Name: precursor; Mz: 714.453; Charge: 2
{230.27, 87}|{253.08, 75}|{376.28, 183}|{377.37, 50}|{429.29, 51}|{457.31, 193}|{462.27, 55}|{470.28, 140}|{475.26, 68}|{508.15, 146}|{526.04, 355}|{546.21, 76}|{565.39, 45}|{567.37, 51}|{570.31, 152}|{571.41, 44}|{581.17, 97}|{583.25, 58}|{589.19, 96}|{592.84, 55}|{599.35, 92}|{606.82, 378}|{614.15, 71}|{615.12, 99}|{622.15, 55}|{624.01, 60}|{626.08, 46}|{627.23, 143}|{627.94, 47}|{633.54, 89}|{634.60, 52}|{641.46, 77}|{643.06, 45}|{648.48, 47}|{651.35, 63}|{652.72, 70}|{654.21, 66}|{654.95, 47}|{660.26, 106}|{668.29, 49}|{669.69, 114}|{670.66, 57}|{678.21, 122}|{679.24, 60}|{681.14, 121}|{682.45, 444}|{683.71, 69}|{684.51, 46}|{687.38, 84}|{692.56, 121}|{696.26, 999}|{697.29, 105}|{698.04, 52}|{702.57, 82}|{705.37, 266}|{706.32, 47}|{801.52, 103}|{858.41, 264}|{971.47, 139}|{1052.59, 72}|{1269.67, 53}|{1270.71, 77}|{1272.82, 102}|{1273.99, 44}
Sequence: [TMT6plex]-GK[Acetyl]LGPASAVK[TMT6plex]
Estimated probability: 0.99
Molecular formula: C59[13C]8H116N14[15N]2O17
Cleavages seen: 7 of 9
Protein match: Lysine-specific demethylase 2B (KDM2B, Q8NHM5)
Position in protein: 587-596
Neutral mass: 1426.891 Da
Peak annotations: y1 at 376.28 | y2 at 475.26 | y3 at 546.21 | y4 at 633.54 | y6 at 801.52 | y7 at 858.41 | y8 at 971.47 | b3 at 570.31 | b4 at 627.23 | b9 at 1052.59 | y5-NH3 at 687.38 | a2 at 429.29 | a4 at 599.35 | b2 or y2-H2O at 457.31 | precursor-H2O²⁺ at 705.37 | y1+i at 377.37

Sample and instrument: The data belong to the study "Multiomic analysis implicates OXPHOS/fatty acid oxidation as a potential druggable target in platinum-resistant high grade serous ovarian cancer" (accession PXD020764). Organism: Homo sapiens. Proteolysis was carried out with trypsin. Spectra from Orbitrap Fusion, fragmentation method CID. Fragment m/z values are accurate only to about 0.5.